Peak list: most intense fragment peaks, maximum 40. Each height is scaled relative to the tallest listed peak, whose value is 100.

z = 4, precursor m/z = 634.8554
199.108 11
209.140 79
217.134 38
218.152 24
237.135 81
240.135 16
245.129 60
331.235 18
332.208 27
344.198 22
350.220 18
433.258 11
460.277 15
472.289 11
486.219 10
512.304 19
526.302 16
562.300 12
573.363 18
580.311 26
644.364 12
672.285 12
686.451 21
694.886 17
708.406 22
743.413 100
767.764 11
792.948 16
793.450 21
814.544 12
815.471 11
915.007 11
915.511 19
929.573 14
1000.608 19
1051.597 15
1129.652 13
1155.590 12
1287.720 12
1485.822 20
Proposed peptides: {"HVLTEKPFVPTSAEADKLIEIAK": "very high, 99%"}
Modified residues: none
Elemental formula: C116H190N28O35
Monoisotopic mass: 2535.3948 Da
Error: -0.9 ppm
Bond coverage: 17 of 22
From protein: Oxidoreductase (FUG_LOCUS511796, A0A4U9EPK0)
Taxon: Gibberella zeae
Marked peaks: y14²⁺ 743.413, b2 237.135, a2 209.140, internal PF 245.129, b4-H2O²⁺ 217.134, b3-H2O 332.208, b5 580.311, y2 218.152, internal PFV 344.198, b6 708.406, y6 686.451, y15²⁺ 13C 793.450, y14 1485.822, y9 1000.608, y17²⁺ 13C 915.511, y5 573.363, b3 350.220, y3 331.235, y13²⁺ 694.886, y15²⁺ 792.948, b9²⁺ 526.302, b9 1051.597, y4 460.277, y8 929.573, y10 1129.652, y7 814.544, b5-H2O 562.300, y12 1287.720, y12²⁺ 644.364, internal PT 199.108, b4-H2O 433.258, y17²⁺ 915.007, internal PTSAE 486.219

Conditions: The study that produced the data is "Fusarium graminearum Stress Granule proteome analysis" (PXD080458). The analysed material came from Fusarium graminearum. Recorded for this sample: extract: stress granule-enriched fraction. The protease used was trypsin. These spectra were measured on Q Exactive.